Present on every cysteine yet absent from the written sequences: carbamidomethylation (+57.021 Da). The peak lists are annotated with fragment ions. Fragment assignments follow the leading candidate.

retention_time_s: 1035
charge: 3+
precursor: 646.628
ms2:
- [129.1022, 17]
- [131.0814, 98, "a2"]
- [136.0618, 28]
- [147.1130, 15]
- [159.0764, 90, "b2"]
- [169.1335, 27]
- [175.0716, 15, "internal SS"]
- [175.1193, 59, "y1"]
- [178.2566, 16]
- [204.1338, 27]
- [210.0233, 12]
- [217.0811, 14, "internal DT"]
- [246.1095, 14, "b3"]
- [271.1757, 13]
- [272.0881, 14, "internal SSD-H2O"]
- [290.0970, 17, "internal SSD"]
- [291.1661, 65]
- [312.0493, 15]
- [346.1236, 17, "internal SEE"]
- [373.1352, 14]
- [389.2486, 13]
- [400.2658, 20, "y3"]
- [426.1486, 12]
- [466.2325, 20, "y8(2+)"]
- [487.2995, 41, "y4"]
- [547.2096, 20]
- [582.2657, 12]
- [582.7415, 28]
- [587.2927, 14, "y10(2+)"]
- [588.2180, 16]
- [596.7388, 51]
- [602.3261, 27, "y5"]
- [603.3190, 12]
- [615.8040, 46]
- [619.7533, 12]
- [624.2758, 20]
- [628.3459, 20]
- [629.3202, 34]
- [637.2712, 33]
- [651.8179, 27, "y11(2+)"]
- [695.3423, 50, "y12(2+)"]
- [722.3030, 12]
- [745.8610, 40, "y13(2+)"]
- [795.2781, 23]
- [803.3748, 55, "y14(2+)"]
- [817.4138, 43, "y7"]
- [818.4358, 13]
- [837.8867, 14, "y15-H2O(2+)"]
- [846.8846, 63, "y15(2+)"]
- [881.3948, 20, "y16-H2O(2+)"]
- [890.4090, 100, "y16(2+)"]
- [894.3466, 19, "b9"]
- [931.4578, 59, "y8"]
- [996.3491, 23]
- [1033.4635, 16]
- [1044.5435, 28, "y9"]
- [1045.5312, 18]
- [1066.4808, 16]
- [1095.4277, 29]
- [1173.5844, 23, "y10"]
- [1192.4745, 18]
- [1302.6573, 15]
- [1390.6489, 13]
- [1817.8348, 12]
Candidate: SASSDTSEELNSQDSPKR
Reliability: 99%
Could also be: none close
Chemical formula: C75H124N24O36
Bond coverage: 14 of 17
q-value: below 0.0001
Protein match: Na(+)/H(+) exchange regulatory cofactor NHE-RF1 (Nherf1, P70441)
Protein positions: 283-300
Organism: Mus musculus

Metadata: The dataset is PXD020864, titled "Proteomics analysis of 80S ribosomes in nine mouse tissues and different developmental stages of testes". The sample was sourced from Mus musculus. The study profiles the protein composition of 80S monosomes purified from nine adult mouse tissues to look for tissue-specific ribosome heterogeneity. It also profiles testes at 1, 2, 3 and 4 weeks after birth to follow ribosome composition during testis development. The sample: material: kidney; time: adult; extract: 80S ribosome (monosome) proteins. The proteins had been digested by trypsin. Fragmentation by HCD; spectra measured on Orbitrap Fusion Lumos.